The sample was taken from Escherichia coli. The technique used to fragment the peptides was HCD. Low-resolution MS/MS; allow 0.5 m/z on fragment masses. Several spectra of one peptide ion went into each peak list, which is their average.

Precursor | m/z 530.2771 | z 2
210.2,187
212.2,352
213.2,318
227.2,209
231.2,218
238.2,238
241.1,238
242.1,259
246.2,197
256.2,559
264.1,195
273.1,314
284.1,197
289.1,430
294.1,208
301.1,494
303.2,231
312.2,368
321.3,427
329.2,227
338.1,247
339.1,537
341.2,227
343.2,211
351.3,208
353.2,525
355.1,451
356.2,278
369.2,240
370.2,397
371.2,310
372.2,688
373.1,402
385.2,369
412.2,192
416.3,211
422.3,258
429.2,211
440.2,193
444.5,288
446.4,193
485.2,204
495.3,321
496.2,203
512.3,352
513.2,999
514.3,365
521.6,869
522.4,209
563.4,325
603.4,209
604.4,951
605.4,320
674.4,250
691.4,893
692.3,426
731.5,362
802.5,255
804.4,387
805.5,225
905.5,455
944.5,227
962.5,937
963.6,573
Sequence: PGTISPWSSK [99%]
PTMs: none | Chemical formula: C48H74N12O15 | Calculated monoisotopic mass: 1058.5397 Da | Bond coverage: 6 of 9 | Protein: Phosphoribosylformylglycinamidine synthase (purL, P15254) | Order not fixed by the main ion series: P6-W7, S8-K10
Labelled peaks:
  604.4 y5
  962.5 y9
  691.4 y6
  521.6 parent-H2O 2+
  963.6 y9 13C
  256.2 b3
  905.5 y8
  321.3 y3
  692.3 y6 13C
  804.4 y7
  605.4 y5 13C
  674.4 y6-NH3
  369.2 b4
  238.2 b3-H2O
  341.2 a4
  944.5 y9-H2O
  805.5 y7 13C
  351.3 b4-H2O